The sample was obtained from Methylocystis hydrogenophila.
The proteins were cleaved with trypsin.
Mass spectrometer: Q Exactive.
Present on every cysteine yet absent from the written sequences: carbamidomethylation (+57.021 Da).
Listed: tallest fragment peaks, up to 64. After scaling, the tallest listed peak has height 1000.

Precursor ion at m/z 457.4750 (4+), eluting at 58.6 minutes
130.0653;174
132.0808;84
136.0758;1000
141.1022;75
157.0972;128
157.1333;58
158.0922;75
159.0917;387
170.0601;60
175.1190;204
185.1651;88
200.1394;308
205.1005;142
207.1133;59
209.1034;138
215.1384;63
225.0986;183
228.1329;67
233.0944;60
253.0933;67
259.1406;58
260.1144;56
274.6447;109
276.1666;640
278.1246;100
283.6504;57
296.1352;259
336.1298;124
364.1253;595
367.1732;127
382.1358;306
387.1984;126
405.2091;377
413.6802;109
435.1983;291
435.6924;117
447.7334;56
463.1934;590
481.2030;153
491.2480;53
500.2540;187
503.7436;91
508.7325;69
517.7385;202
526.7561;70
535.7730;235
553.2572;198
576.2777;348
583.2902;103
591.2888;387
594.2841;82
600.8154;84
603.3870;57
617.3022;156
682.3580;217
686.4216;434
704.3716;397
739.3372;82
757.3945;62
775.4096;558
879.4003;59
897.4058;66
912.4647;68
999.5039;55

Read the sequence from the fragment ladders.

From precursor m/z 457.4750 and charge 4+, the neutral mass comes to 1825.871 Da.

Starting from water plus a proton (19.018), the y series reads from the C-terminus:
y1 175.1190: +156.1012 = R
y2 276.1666: +101.0476 = T
y3 405.2091: +129.0425 = E
y4 591.2888: +186.0797 = W
y5 704.3716: +113.0828 = L/I
y6 775.4096: +71.0380 = A
y7 912.4647: +137.0551 = H
y8 999.5039: +87.0392 = S
Taking the last y ion from MH+ leaves 827.37 = residues left unassigned

In the b series, reading runs from the N-terminus and begins at a proton (1.007):
b 382.1358: +381.1285 = residues left unassigned
b 481.2030: +99.0672 = V
b 594.2841: +113.0811 = L/I

The complement of y 999.5039 lies 234.10 from b 594.2841: a gap (could be A + Y, or F + S, or H + P, in either order)

So far the sequence reads [gap 381.1285]VL[gap 234.10]SHALWETR, with masses in place of the unread parts. Read L as L or I.

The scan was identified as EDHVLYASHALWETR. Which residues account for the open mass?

EDH accounts for the 381.1285 gap (calc. 381.128).
YA accounts for the 234.10 gap (calc. 234.100).
Whole peptide: calculated 1825.875 Da, measured 1825.871.

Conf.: 0.99
Explained peaks: 175.1190 = y1, 276.1666 = y2, 405.2091 = y3, 591.2888 = y4, 704.3716 = y5, 775.4096 = y6, 912.4647 = y7, 999.5039 = y8, 500.2540 = y8 2+, 535.7730 = y9 2+, 617.3022 = y10 2+, 382.1358 = b3, 481.2030 = b4, 594.2841 = b5, 158.0922 = y1-NH3, 259.1406 = y2-NH3, 387.1984 = y3-H2O, 757.3945 = y6-H2O, 447.7334 = y7-H2O 2+, 491.2480 = y8-H2O 2+, 364.1253 = b3-H2O, 463.1934 = b4-H2O, 576.2777 = b5-H2O, 739.3372 = b6-H2O, 897.4058 = b8-H2O, 517.7385 = b9-H2O 2+, 553.2572 = b10-H2O 2+, 209.1034 = internal HA, 225.0986 = internal SH, 253.0933 = internal DH, 278.1246 = internal ASH-H2O, 296.1352 = internal ASH, 367.1732 = internal ASHA, 136.0758 = imm Y, 159.0917 = imm W